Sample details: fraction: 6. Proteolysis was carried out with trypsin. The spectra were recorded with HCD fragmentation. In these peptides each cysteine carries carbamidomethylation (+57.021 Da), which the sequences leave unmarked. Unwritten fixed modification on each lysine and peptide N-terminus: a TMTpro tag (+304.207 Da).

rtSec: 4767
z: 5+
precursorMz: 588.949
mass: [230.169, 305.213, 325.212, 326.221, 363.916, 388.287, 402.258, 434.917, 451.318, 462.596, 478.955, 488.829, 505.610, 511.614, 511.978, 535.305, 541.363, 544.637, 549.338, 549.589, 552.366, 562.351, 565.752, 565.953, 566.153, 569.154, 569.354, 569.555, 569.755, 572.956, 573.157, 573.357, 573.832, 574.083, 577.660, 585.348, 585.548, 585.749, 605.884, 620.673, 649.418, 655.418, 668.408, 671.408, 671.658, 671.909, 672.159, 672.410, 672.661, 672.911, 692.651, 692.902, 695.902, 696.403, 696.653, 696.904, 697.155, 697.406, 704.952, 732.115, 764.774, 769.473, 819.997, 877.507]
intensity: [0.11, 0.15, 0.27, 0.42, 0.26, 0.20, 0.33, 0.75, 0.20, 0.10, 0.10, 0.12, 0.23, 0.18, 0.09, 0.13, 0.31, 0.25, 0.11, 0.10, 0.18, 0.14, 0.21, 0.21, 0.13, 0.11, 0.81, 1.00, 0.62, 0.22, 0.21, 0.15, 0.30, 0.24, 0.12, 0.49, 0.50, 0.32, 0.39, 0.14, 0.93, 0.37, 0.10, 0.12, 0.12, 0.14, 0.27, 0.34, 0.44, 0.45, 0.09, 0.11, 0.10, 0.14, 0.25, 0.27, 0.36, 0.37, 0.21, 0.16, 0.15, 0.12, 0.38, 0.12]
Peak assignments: no ion series assigned
ID: none found